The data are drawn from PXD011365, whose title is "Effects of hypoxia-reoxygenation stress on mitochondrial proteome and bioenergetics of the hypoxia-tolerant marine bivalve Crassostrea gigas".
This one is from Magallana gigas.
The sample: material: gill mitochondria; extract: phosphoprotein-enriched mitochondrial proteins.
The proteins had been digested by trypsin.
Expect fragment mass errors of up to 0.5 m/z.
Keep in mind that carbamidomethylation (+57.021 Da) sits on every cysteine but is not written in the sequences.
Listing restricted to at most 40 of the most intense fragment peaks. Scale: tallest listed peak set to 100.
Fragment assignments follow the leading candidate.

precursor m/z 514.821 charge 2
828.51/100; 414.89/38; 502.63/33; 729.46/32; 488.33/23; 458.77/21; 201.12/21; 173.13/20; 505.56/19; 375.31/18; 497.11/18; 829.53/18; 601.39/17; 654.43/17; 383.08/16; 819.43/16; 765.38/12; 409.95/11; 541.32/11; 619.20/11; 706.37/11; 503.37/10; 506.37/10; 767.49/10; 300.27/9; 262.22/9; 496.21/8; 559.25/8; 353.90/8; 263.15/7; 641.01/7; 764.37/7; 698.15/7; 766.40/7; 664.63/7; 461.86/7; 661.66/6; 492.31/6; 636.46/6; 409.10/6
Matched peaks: y2 +DK at 262.22; y3 +I at 375.31; y4 +I at 488.33; y6 +IK at 729.46; b3 +EVA at 300.27; b5 +IK at 541.32; b6 +I at 654.43; b7 +I at 767.49; b6-H2O at 636.46; a2 at 201.12
Putative peptide: EVAIKIIDK - 0.85 / EAVIKIIDK - 0.05
The peaks leave doubt about the order of one residue pair.
Chemical formula: C47H85N11O14
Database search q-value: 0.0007
Order taken from the database: E1-A3, I4-K5, D8-K9